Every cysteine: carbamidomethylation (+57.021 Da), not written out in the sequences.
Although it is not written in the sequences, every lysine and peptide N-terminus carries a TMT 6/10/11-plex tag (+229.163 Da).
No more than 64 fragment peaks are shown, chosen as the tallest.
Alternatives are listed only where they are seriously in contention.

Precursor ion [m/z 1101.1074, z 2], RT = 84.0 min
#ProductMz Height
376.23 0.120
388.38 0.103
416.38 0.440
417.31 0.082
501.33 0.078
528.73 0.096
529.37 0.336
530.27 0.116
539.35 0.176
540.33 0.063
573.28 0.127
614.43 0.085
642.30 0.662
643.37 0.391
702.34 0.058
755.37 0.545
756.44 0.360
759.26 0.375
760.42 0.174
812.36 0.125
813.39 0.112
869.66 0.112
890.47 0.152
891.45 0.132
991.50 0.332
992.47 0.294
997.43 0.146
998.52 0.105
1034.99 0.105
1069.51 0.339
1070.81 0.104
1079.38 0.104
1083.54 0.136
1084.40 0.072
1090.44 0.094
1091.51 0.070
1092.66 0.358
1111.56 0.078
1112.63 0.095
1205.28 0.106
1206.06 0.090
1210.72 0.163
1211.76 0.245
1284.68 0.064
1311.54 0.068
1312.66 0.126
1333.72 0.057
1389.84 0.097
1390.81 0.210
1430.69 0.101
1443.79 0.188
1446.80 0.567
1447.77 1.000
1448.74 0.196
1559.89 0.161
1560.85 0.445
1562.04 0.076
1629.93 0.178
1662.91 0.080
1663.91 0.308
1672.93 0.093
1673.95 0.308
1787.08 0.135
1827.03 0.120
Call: GEILIGGQNVTMGYYK
Posterior probability: 0.99
Modifications: only the fixed ones; Calculated monoisotopic mass: 2200.1968 Da; Precursor error: +1.6 ppm; Explained intensity: 46%; Bonds covered: 14 of 15; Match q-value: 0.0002; Source protein: Fatty acid CoA ligase Acsl3 (Acsl3, Q9CZW4); Protein positions: 526-541; Observed mass: 2200.200 Da
Peak annotations: 376.23 y1, 539.35 y2, 702.34 y3, 759.26 y4, 890.47 y5, 991.50 y6, 1090.44 y7, 1389.84 y10, 1446.80 y11, 1559.89 y12, 1672.93 y13, 416.38 b2, 529.37 b3, 642.30 b4, 755.37 b5, 812.36 b6, 869.66 b7, 997.43 b8, 1111.56 b9, 1210.72 b10, 1311.54 b11, 1662.91 b14, 388.38 a2, 501.33 a3, 614.43 a4, 417.31 b2 isotope, 530.27 b3 isotope, 540.33 y2 isotope, 760.42 y4 isotope, 998.52 b8 isotope, 1091.51 y7 isotope

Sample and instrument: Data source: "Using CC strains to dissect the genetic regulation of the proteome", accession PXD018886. Sample from Mus musculus. Sample conditions: material: liver; strain: Collaborative Cross inbred strains (mixed); mixed: 10 Collaborative Cross mice of both sexes plus pooled reference channel. The peptides come from proteins digested with trypsin. Spectra from Orbitrap Fusion Lumos, fragmentation method CID. Low-resolution MS/MS; allow 0.5 m/z on fragment masses.